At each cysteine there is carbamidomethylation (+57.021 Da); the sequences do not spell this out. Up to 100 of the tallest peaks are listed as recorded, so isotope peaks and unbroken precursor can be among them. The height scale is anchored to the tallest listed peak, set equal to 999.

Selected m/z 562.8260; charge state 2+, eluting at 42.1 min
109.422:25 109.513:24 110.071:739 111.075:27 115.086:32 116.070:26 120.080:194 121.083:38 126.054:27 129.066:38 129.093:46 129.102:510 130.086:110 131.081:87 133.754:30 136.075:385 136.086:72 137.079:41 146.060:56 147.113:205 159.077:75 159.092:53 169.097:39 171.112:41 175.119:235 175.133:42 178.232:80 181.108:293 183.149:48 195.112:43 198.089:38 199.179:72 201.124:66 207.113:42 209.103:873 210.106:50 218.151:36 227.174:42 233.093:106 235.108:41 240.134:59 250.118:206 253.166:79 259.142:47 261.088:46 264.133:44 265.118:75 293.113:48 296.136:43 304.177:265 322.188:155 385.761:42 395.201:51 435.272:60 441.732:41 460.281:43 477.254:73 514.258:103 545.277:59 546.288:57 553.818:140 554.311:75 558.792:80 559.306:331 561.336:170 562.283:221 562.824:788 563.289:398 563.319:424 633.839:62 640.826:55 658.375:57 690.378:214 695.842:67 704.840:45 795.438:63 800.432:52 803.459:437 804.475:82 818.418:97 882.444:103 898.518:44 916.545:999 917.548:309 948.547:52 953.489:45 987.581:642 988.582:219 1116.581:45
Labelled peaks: y_1 +R = 175.12; y_4 +ALT = 460.28; y_6 +ET = 690.38; y_7 +L = 803.46; y_8 +L = 916.55; y_9 +A = 987.58; b_2 +HA = 209.10; b_3 +L = 322.19; b_4 +L = 435.27; y_2-NH3 = 259.14; b_3-H2O = 304.18; a_2 = 181.11; p-H2O++ = 553.82; p-NH3++ = 554.31; p++ = 562.82; int(LL-CO) = 199.18; int(LL) = 227.17; immonium H = 110.07; immonium H 13C = 111.08; b_2 13C = 210.11; y_8 13C = 917.55; y_9 13C = 988.58
First choice: HALLETALTR
Match probability: 0.99
Other contenders: none
Chemical formula: C49H85N15O15
Calculated monoisotopic mass: 1123.6350 Da
Share of listed intensity explained: 52%
Observed mass: 1123.637 Da

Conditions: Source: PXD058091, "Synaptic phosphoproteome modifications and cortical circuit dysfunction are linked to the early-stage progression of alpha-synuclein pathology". Organism of origin: Mus musculus. Conditions of this sample: strain: C57; material: sensorimotor cortex homogenate; treatment: monomeric alpha-synuclein (control); time: 3 months post-injection; extract: phosphopeptide enrichment (PolyMAC). The proteins had been digested by trypsin. Note that the data were acquired on Orbitrap Fusion Lumos with HCD fragmentation.